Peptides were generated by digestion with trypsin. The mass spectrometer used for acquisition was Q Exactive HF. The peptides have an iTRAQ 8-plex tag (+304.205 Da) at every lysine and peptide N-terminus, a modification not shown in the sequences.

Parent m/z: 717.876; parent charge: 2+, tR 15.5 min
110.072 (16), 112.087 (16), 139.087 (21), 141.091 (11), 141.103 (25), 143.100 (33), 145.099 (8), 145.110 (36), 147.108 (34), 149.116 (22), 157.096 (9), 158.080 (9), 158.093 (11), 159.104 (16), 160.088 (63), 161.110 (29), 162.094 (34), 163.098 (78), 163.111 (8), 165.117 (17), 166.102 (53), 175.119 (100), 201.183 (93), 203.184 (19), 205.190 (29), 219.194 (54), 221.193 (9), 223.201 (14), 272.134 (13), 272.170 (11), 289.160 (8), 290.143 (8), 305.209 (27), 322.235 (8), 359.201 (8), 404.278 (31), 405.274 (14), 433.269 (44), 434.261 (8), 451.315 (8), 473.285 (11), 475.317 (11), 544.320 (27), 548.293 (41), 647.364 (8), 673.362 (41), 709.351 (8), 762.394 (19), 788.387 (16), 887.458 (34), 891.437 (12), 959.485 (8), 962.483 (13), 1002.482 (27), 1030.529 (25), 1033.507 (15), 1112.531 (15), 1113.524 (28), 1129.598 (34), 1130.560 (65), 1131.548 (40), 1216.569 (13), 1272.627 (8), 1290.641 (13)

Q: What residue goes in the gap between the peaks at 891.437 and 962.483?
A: The separation is 71.046, consistent with alanine (A) at residue mass 71.037.

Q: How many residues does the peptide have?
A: It contains 10 residues.

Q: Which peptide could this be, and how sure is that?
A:
  QDVDEAALNR (99%)

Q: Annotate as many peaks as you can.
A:
- 175.119: y_1
- 433.269: b_1
- 548.293: b_2
- 673.362: y_6
- 887.458: y_8
- 544.320: y_5
- 1002.482: y_9
- 762.394: b_4
- 112.087: imm. R-17
- 788.387: y_7
- 1033.507: b_7
- 405.274: a_1
- 962.483: b_6
- 272.134: y_2-17
- 891.437: b_5
- 473.285: y_4
- 158.093: y_1-17
- 289.160: y_2
- 647.364: b_3

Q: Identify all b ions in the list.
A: b1, b2, b3, b4, b5, b6 and b7.

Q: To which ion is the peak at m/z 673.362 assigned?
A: m/z 673.362 is y_6: the last 6 residues (EAALNR), charge 1+.

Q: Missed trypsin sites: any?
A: None were missed.

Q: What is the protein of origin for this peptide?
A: Glial fibrillary acidic protein (A0A3Q1G9U1), residues 194 to 203; number of other genes with the same peptide: 2.